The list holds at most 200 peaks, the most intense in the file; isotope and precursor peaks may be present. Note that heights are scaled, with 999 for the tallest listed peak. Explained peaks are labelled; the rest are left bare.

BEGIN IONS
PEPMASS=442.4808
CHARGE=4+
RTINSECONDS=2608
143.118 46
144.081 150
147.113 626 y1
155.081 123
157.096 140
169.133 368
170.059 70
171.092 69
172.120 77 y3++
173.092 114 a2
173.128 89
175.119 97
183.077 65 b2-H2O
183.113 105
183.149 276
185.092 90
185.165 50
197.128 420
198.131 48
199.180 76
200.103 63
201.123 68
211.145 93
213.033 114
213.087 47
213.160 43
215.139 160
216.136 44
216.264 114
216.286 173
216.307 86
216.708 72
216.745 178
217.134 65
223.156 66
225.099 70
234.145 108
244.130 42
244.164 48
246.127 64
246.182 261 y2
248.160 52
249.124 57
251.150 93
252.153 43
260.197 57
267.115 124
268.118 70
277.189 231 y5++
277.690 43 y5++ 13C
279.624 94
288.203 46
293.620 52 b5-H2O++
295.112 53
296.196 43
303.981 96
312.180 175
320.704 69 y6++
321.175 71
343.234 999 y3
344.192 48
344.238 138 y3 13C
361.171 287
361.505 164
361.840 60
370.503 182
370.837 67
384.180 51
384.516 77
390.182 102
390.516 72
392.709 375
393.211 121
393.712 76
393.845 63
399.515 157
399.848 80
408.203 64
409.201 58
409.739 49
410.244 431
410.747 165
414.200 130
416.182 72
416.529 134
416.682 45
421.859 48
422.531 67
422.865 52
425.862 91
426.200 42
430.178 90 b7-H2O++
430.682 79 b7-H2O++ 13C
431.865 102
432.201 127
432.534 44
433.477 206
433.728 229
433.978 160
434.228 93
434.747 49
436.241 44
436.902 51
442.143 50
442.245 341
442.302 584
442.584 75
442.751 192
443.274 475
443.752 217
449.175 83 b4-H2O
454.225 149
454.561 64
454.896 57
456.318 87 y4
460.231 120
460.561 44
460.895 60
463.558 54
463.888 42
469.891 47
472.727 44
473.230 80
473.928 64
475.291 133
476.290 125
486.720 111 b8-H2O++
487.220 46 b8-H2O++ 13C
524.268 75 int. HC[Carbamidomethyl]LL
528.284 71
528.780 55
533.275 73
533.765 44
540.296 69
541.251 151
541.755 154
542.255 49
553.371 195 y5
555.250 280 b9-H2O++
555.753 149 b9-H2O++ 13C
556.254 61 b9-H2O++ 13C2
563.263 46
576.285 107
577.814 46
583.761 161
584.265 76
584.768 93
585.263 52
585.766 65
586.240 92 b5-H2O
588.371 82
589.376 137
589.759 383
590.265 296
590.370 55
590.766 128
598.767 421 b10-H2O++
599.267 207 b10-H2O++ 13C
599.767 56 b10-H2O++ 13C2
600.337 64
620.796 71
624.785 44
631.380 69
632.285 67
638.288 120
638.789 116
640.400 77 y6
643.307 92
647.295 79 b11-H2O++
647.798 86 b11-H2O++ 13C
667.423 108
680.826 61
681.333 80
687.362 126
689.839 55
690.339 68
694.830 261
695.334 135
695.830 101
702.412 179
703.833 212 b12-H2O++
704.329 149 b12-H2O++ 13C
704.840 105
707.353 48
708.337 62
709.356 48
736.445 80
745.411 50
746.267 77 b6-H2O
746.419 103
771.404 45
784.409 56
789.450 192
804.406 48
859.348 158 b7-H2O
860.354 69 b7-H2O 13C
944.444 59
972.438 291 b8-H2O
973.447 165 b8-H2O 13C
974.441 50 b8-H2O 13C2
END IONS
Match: EAEHHC[Carbamidomethyl]LLHSPIPVK
Chance of being right: 0.90
Modified residues: carbamidomethylation on C6
Molecular formula: C78H123N23O22S
Calculated monoisotopic mass: 1765.8934 Da
Share of listed intensity explained: 26%
Bond coverage: 6 of 14
Protein: Palmitoyl-protein thioesterase ABHD10, mitochondrial (ABHD10, Q5E9H9)
Position in protein: 224-238
Protein's organism: Bos taurus
Neutral mass: 1765.894 Da
Order not fixed by the main ion series: E1-H9

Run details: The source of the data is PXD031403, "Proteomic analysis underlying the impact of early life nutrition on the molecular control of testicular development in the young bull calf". The biological source of the sample is Bos taurus. Experimental condition: material: testes parenchyma. Proteins were subjected to digestion with trypsin. Mass spectrometer Q Exactive, fragmentation HCD.